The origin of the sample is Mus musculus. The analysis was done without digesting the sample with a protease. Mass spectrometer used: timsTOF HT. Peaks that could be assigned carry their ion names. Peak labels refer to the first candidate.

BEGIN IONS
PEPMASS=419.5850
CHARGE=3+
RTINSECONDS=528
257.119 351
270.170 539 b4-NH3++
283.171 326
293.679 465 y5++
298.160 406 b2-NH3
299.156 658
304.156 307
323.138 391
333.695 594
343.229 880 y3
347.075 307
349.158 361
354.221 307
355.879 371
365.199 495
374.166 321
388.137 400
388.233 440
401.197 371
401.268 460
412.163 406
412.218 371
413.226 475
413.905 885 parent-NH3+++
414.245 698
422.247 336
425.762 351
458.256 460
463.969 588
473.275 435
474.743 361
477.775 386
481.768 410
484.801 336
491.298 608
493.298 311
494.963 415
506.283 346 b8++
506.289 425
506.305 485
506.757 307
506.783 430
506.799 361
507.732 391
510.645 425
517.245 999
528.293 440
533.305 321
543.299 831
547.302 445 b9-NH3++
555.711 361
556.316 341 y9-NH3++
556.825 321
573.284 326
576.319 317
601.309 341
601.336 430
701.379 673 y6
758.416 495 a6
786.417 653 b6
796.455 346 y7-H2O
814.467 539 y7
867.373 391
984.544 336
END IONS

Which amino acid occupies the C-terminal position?
Residue: lysine (K).

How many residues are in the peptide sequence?
10 residues long.

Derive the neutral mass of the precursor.
Multiplying (m/z − 1.00728) by 3 gives a neutral mass of 1255.733 Da.

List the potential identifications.
- KWKIDDKPVK, 95%

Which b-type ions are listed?
b6 and b8.

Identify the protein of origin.
Signal peptidase complex subunit 2 (Spcs2, Q9CYN2), residues 38 to 47.

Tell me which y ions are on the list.
y3, y5, y6 and y7.

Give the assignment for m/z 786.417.
The ion b6 accounts for m/z 786.417: the first 6 residues (KWKIDD), charge 1+.